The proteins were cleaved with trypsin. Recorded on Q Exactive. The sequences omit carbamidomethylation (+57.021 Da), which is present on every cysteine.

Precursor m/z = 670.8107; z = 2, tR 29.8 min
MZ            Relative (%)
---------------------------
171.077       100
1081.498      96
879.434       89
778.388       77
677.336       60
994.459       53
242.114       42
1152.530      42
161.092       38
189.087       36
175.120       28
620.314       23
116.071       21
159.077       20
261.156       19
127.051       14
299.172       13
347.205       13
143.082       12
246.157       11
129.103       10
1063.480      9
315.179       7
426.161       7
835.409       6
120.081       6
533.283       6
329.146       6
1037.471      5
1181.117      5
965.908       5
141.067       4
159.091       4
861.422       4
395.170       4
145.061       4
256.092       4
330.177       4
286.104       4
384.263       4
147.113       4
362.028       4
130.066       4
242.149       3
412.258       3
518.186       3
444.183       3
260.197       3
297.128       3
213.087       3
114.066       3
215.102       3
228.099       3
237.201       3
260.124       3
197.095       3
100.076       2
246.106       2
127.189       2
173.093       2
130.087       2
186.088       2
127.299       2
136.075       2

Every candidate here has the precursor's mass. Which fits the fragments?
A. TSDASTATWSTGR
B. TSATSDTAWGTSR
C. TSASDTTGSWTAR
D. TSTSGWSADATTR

Best fit: C
Matching the b and y ions to the spectrum gives 5 for A, 7 for B, 13 for C and 3 for D.

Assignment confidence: confident
Peak labels:
127.051,internal GS-H2O
141.067,internal SA-H2O
145.061,internal GS
159.077,internal SA
159.091,Imm-W
161.092,a(2)
171.077,b(2)-H2O
173.093,internal TA
175.120,y(1)
189.087,b(2)
242.114,b(3)-H2O
246.157,y(2)
260.124,b(3)
329.146,b(4)-H2O
330.177,y(3)-NH3
347.205,y(3)
533.283,y(4)
620.314,y(5)
677.336,y(6)
778.388,y(7)
861.422,y(8)-H2O
879.434,y(8)
994.459,y(9)
1063.480,y(10)-H2O
1081.498,y(10)
1152.530,y(11)